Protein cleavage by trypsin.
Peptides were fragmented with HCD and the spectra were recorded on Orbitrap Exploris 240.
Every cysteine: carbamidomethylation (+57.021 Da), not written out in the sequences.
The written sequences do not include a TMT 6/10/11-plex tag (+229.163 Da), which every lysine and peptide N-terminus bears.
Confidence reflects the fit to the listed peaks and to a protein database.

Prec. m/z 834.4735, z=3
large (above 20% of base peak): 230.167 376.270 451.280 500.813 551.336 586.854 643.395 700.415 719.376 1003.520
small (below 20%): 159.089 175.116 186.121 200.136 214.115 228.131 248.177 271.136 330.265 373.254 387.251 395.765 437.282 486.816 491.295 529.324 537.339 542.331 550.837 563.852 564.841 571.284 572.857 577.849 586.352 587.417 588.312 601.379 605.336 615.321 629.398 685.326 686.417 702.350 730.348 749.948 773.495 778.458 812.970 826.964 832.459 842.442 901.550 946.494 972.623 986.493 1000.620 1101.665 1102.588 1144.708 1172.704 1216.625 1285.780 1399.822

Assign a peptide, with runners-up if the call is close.
- KWQVTAINVGNINNDK | 0.99

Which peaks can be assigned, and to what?
imm. W 159.09
int(NV-CO) 186.12
int(QV-CO) 200.14
int(NV) 214.12
int(QV) 228.13
tag ion 230.17
int(NVG) 271.14
y(1) 376.27
b(2)²⁺ 387.25
b(3)²⁺ 451.28
y(2) 491.30
b(4)²⁺ 500.81
b(5)-H2O²⁺ 542.33
b(5)²⁺ 551.34
b(6)-H2O²⁺ 577.85
b(6)²⁺ 586.85
b(1) 587.42
y(3)-NH3 588.31
y(3) 605.34
b(7)²⁺ 643.40
b(8)²⁺ 700.42
y(4)-NH3 702.35
y(4) 719.38
b(9)²⁺ 749.95
b(2) 773.50
b(10)²⁺ 778.46
b(11)-NH3²⁺ 826.96
y(5) 832.46
b(3) 901.55
y(6) 946.49
a(4) 972.62
y(7)-NH3 986.49
b(4) 1000.62
y(7) 1003.52
b(5) 1101.67
y(8) 1102.59
a(6) 1144.71
b(6) 1172.70
y(9) 1216.63
b(7) 1285.78
b(8) 1399.82

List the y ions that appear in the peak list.
y1, y2, y3, y4, y5, y6, y7, y8 and y9.